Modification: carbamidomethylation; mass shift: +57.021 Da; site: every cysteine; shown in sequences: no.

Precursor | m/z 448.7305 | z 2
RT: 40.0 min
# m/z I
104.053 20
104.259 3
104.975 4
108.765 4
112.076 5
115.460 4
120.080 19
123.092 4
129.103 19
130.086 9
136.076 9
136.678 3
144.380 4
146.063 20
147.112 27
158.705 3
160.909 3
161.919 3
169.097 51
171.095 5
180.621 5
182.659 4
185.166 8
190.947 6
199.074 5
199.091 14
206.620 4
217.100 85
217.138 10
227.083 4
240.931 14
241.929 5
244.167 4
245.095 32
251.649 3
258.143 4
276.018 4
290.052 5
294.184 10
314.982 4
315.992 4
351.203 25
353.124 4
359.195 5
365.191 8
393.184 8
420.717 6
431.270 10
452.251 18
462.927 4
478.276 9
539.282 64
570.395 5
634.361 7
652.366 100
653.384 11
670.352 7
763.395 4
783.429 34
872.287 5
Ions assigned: 104.053 (Imm-M) | 120.080 (Imm-F) | 129.103 (y1-H2O) | 130.086 (y1-NH3) | 147.112 (y1) | 217.100 (a2) | 227.083 (b2-H2O) | 245.095 (b2) | 294.184 (y2) | 351.203 (y3) | 359.195 (internal LSTG) | 452.251 (y4) | 539.282 (y5) | 634.361 (y6-H2O) | 652.366 (y6)
ID: [+42.0106]-AMLSTGFK
Estimated probability: 99%
Modified residues: acetylation on the N-terminus
Precursor mass error: -1.0 ppm
Explained intensity: 57%
Bond coverage: 6 of 7
Precursor neutral mass: 895.446 Da

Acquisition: The sample was sourced from Homo sapiens. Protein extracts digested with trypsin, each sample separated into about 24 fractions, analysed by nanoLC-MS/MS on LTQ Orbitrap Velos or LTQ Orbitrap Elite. Enzyme: trypsin. Precursor fragmentation: HCD.